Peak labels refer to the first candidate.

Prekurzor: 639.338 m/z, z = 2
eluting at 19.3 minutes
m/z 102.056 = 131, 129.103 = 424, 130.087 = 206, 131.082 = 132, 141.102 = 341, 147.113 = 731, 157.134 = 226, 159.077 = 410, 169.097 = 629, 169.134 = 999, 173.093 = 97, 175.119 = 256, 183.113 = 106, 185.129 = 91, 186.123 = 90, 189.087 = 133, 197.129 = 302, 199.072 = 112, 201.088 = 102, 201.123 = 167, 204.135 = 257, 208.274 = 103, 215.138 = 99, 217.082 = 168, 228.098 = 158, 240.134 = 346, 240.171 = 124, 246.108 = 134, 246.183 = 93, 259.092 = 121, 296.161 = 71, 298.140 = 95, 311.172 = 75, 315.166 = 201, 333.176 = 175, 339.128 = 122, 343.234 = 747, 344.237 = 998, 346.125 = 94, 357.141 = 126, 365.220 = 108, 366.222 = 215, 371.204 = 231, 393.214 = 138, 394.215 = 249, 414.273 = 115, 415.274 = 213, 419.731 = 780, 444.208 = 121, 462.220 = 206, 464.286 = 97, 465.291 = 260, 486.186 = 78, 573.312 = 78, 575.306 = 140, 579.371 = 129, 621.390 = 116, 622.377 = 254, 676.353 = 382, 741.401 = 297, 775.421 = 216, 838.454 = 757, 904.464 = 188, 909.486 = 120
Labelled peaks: imm E (102.056); a2 (173.093); y1 (175.119); b2 (201.088); b3 (298.140); y9²⁺ (371.204); y10²⁺ (419.731); y7 (573.312); y9 (741.401); y10 (838.454); y11 (909.486)
Rank 1: AEPAAPPAGGGLGGR
Assignment confidence: 99%
Mods: none; Formula: C54H88N18O18; Calculated monoisotopic mass: 1276.6524 Da; Bond coverage: 7 of 14; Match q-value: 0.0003; From protein: Dpy-19 like C-mannosyltransferase 1 (DPY19L1, A0ABI7WJF5); Residues: 60-74; Organism: Felis catus

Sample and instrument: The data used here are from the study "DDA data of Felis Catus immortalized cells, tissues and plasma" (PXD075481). Organism of origin: Felis catus. Tissue homogenized in 8 M urea, reduced (TCEP), alkylated (iodoacetamide), trypsin digested, C18 cleaned; nanoLC DDA on Q Exactive HF, mostly 4 h gradients, three replicate runs per tissue. Experimental condition: material: brain tissue; health: healthy. The protein sample was treated with trypsin for digestion. Acquisition details: instrument Q Exactive HF, fragmentation HCD.